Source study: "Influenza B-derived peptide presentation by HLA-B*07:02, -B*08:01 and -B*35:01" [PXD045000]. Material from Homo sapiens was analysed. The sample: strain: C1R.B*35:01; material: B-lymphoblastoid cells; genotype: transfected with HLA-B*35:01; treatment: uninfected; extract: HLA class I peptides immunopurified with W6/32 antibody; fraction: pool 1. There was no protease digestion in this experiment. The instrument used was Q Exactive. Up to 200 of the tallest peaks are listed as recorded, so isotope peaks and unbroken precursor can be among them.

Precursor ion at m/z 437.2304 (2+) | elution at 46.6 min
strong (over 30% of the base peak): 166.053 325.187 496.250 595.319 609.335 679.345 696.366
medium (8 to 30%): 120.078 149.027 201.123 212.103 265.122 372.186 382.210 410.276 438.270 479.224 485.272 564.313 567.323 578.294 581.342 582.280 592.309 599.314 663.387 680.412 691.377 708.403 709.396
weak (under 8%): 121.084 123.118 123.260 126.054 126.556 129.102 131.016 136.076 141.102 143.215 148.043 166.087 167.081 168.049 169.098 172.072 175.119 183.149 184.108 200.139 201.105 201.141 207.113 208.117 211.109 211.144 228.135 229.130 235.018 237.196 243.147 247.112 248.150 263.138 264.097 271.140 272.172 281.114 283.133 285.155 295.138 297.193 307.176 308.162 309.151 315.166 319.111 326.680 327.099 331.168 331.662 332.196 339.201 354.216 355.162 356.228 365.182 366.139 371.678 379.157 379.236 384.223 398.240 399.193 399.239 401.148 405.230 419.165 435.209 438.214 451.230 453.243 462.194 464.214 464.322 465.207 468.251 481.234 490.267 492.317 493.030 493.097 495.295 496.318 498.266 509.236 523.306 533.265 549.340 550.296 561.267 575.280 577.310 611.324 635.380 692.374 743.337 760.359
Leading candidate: IPNIGNVM[Oxidation] (prob. 0.99)
Mods: oxidation on M8
Intensity explained: 62%
Bonds covered: 6 of 7
From protein: Cyclin-dependent kinase-like 5 (CDKL5, O76039)
Protein positions: 3-10
Protein's organism: Homo sapiens
Neutral mass: 872.446 Da
Residues whose order the peaks leave open: I4-G5
Peak annotations:
y1-H2O	148.04
y1	166.05
a2	183.15
y2-CH4SO	201.12
b2	211.14
y2-H2O	247.11
y2	265.12
int(GNV)	271.14
int(NIG)	285.16
a3	297.19
b3-H2O	307.18
b3-NH3	308.16
y3-CH4SO	315.17
b3	325.19
y4-CH4SO	372.19
int(PNIG)	382.21
int(IGNV)	384.22
precursor-CH4SO++	405.23
y5-CH4SO	485.27
b5	495.30
int(PNIGN)	496.25
a6	581.34
b6-NH3	592.31
int(PNIGNV)	595.32
y6-CH4SO	599.31
b6	609.34
a7	680.41
b7-NH3	691.38
b7-NH3 isotope	692.37
y7-CH4SO	696.37
b7	708.40
y7-NH3	743.34
y7	760.36